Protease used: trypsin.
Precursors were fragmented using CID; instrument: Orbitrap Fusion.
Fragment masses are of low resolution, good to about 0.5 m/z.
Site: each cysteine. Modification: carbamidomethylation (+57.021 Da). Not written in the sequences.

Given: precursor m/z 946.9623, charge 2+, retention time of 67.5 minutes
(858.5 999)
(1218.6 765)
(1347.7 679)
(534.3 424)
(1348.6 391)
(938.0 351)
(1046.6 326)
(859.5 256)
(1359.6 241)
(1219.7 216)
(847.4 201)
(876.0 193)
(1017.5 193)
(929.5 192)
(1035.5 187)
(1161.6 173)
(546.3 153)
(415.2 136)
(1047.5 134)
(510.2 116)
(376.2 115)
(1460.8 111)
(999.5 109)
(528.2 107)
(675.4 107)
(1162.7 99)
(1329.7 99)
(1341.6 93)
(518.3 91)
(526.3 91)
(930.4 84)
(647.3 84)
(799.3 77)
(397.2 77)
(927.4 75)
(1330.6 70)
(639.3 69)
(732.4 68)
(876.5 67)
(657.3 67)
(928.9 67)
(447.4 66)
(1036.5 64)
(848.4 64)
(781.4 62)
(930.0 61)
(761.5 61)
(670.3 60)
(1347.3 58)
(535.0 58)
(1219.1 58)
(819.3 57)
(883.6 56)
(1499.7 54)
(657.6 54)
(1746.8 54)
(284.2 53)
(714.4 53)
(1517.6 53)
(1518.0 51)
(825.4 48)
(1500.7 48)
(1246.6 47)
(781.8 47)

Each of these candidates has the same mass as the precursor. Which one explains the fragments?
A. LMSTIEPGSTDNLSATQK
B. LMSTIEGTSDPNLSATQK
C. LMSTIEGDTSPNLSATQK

Candidate C, LMSTIEGDTSPNLSATQK.

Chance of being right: 99%
Ion assignments:
858.5 y8
1218.6 y12
1347.7 y13
534.3 y5
1348.6 y13 13C
938.0 p-H2O^2
1046.6 y10
859.5 y8 13C
1359.6 b13
847.4 b8
1017.5 b10-H2O
1035.5 b10
1161.6 y11
546.3 b5
415.2 b4-H2O
1047.5 y10 13C
376.2 y3
1460.8 y14
528.2 b5-H2O
675.4 b6
1162.7 y11 13C
1329.7 y13-H2O
1341.6 b13-H2O
518.3 a5
647.3 y6
927.4 y9-H2O
732.4 b7
657.3 b6-H2O
447.4 y4
1036.5 b10 13C
848.4 b8 13C
781.4 y15^2
761.5 y7
819.3 a8
1499.7 b15-H2O
1746.8 b17
714.4 b7-H2O
1517.6 b15
1246.6 b12